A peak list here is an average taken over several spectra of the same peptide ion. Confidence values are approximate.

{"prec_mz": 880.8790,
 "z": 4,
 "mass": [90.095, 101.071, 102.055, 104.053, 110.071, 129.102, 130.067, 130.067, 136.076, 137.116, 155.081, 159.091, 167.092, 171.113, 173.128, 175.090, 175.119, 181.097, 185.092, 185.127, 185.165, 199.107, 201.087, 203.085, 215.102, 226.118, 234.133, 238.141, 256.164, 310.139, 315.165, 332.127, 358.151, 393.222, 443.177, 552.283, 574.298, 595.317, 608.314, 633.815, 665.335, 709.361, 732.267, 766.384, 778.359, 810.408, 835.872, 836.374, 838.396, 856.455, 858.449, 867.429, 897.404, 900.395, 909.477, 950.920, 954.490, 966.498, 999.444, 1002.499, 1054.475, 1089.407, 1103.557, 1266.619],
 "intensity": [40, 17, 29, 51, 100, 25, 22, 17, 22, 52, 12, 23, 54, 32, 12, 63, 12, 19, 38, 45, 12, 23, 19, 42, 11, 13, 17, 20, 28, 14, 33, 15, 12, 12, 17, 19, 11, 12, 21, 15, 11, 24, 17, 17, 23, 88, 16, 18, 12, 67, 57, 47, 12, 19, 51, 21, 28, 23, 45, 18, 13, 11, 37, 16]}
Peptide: MAEENKWTDNAEPTEDSSDYH[Carbamidomethyl]VTTSQH[Carbamidomethyl]AR[Carbamidomethyl], probability 10%; or MAEENK[Carbamidomethyl]WTDNAEPTEDSSDYHVTTSQH[Carbamidomethyl]AR[Carbamidomethyl], probability 10%; or MAEENK[Carbamidomethyl]WTDNAEPTEDSSDYH[Carbamidomethyl]VTTSQHAR[Carbamidomethyl], probability 5%; or something unlisted, probability 75%
Assignments (best match): 110.071 [imm H] | 175.090 [a2] | 104.053 [imm M] | 203.085 [b2] | 102.055 [imm E] | 159.091 [imm W] | 778.359 [y12-NH3^2+] | 136.076 [imm Y] | 608.314 [y4-NH3] | 443.177 [b4-H2O] | 101.071 [imm Q] | 332.127 [b3] | 595.317 [y9-H2O^2+] | 897.404 [y7-NH3]

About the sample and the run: In terms of species, the sample is from Escherichia coli. Which fragmentation method? HCD.